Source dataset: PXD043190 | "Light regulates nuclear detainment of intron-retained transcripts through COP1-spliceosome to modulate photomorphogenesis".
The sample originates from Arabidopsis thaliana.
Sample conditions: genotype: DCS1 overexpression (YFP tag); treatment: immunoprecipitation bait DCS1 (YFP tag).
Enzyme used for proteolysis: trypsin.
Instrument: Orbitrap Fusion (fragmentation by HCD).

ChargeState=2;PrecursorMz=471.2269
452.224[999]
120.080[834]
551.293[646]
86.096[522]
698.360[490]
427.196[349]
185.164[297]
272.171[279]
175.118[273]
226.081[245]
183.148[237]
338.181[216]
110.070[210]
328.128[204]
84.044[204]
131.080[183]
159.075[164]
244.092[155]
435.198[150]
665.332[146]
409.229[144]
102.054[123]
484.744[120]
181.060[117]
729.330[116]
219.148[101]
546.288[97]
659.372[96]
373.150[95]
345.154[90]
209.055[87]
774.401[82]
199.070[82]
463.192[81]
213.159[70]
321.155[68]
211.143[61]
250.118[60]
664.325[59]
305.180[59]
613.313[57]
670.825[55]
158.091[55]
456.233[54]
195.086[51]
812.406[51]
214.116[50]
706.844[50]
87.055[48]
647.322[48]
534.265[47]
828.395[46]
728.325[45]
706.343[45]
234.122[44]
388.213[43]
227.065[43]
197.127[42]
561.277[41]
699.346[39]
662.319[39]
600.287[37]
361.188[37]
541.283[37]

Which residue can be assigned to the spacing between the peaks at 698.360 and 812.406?
Measured gap 114.046 versus residue mass 114.043: a match to asparagine (N).

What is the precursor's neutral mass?
The expression (m/z − 1.00728) × 2 evaluates to 940.439 Da.

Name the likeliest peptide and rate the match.
ENFVNYR [0.99]

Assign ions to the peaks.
{"175.118": "y(1)", "338.181": "y(2)", "452.224": "y(3)", "551.293": "y(4)", "698.360": "y(5)", "812.406": "y(6)", "244.092": "b(2)", "158.091": "y(1)-NH3", "321.155": "y(2)-NH3", "435.198": "y(3)-NH3", "534.265": "y(4)-NH3", "226.081": "b(2)-H2O", "227.065": "b(2)-NH3", "373.150": "b(3)-H2O", "102.054": "a(1)", "214.116": "int. VN", "361.188": "int. NFV", "84.044": "imm. E-H2O", "87.055": "imm. N", "120.080": "imm. F"}

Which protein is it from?
LYR motif-containing protein At3g19508 (At3g19508, Q1G3M2), residues 32 to 38; number of other genes with the same peptide: 1.

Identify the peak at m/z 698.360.
m/z 698.360 is identified as y(5), representing the last 5 residues (FVNYR), charge 1+.

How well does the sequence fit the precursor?
theoretical_mz=471.2274; error=-1.1 ppm.

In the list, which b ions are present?
b2.